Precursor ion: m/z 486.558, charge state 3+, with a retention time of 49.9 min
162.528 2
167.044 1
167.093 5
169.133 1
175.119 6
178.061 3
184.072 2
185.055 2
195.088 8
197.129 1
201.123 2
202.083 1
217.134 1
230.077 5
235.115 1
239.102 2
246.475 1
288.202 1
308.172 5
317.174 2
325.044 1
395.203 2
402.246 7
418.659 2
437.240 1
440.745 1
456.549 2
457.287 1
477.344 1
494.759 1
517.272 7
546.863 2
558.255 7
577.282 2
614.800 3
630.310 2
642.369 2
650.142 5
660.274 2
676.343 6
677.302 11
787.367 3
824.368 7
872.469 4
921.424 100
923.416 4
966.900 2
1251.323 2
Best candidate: NDLGHPFC[Carbamidomethyl]DNLR (confident, 99%)
Modifications: carbamidomethylation on C8
Elemental formula: C61H92N20O20S
Monoisotopic mass: 1456.6517 Da
Explained intensity: 73%
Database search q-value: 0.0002
Precursor neutral mass: 1456.652 Da
Peak identities: y7 921.424 | y5 677.302 | internal-GH 195.088 | y9²⁺ 558.255 | y6 824.368 | y4 517.272 | y3 402.246 | y1 175.119 | internal-GH-CO 167.093 | b2 230.077 | internal-LGH 308.172 | y10²⁺ 614.800 | y5-NH3 660.274 | a2 202.083 | y2 288.202

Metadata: The sample was sourced from Carassius carassius. Sample details: material: brain; extract: phosphopeptides (TiO2 enrichment). Peptides were generated by digestion with trypsin. MS used: Q Exactive.